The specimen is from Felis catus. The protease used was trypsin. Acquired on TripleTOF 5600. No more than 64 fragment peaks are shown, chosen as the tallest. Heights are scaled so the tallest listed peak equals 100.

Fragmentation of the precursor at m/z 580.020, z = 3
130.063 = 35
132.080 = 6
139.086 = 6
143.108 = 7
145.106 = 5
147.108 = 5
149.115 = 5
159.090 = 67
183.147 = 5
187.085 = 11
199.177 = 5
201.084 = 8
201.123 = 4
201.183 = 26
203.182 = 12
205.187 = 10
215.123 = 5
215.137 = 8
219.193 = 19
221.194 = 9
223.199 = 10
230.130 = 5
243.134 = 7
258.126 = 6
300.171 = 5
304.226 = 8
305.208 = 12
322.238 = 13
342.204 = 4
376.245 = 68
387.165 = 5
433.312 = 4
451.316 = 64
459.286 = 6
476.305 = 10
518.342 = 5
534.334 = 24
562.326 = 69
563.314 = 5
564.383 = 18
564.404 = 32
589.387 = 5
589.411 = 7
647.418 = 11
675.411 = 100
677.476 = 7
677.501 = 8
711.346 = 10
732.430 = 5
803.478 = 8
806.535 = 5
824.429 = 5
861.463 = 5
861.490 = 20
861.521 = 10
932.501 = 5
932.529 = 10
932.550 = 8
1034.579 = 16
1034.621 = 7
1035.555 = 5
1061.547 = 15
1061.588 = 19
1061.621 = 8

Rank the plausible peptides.
[iTRAQ8plex]-AWLWAEILK[iTRAQ8plex] - secure, 99%

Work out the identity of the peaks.
675.411 [b3], 562.326 [b2], 376.245 [b1], 159.090 [immonium W], 451.316 [y1], 564.404 [y2], 534.334 [a2], 861.490 [b4], 1061.588 [b6], 647.418 [a3], 932.529 [b5], 215.137 [internal EI-CO], 677.476 [y3], 243.134 [internal EI], 300.171 [internal WL], 806.535 [y4], 387.165 [internal WAE]

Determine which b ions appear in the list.
b1, b2, b3, b4, b5 and b6.

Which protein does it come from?
THO complex 6 (THOC6, A0ABI7WWL0), residues 99 to 107.

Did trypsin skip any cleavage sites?
No missed cleavages.

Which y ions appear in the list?
y1, y2, y3 and y4.